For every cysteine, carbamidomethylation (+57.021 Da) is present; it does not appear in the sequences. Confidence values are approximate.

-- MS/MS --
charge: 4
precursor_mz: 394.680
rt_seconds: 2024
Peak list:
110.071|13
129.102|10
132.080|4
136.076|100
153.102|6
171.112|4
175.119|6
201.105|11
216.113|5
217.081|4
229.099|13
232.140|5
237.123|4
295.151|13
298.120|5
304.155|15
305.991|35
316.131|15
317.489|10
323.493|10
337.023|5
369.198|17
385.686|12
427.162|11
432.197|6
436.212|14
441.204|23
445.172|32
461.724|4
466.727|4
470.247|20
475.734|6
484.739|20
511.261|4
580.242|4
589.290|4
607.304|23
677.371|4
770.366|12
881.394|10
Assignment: PMSEYPTYHTHGR
Confidence: confident, 99%
Formula: C69H98N20O21S
Matched intensity: 73%
Cleavages seen: 11 of 12
Neutral mass: 1574.691 Da
Peak labels: y1 = 175.12; y2 = 232.14; y3 = 369.20; y4 = 470.25; y5 = 607.30; y5^2 = 304.16; y6 = 770.37; y6^2 = 385.69; y7^2 = 436.21; y8^2 = 484.74; y8^3 = 323.49; b2 = 229.10; b3 = 316.13; b4 = 445.17; y5-H2O = 589.29; y5-H2O^2 = 295.15; y8-H2O^2 = 475.73; b3-H2O = 298.12; b4-H2O = 427.16; a2 = 201.11; int. SE = 217.08; Imm-H = 110.07; Imm-Y = 136.08

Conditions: Source species: Homo sapiens. Precursor fragmentation: HCD.